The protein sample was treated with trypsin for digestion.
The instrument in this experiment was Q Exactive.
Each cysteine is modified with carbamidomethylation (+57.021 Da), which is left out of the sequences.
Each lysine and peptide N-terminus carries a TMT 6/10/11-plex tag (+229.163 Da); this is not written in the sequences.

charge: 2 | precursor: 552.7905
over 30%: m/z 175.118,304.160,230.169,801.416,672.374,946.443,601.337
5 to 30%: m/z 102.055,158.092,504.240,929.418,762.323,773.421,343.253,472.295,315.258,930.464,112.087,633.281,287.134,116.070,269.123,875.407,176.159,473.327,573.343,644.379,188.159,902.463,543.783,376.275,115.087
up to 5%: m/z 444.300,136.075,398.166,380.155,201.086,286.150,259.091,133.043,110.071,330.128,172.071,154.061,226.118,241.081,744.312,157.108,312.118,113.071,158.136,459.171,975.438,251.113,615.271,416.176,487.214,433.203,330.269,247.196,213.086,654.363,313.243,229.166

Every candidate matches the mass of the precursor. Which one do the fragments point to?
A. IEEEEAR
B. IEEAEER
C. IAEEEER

Answer: B
b and y ion matches: 8 for A, 12 for B and 8 for C.

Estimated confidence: almost certain, 99%
Fragment matches:
102.055 → immonium E
112.087 → immonium R-NH3
157.108 → y1-H2O
158.092 → y1-NH3
175.118 → y1
201.086 → EA internal
230.169 → intact tag
241.081 → EE-H2O internal
259.091 → EE internal
286.150 → y2-H2O
287.134 → y2-NH3
304.160 → y2
312.118 → EEA-H2O internal
315.258 → a1
330.128 → EEA internal
343.253 → b1
416.176 → y3-NH3
433.203 → y3
444.300 → a2
459.171 → EEAE internal
472.295 → b2
487.214 → y4-NH3
504.240 → y4
543.783 → parent-H2O++
573.343 → a3
601.337 → b3
615.271 → y5-H2O
633.281 → y5
644.379 → a4
654.363 → b4-H2O
672.374 → b4
744.312 → y6-H2O
762.323 → y6
773.421 → a5
801.416 → b5
902.463 → a6
930.464 → b6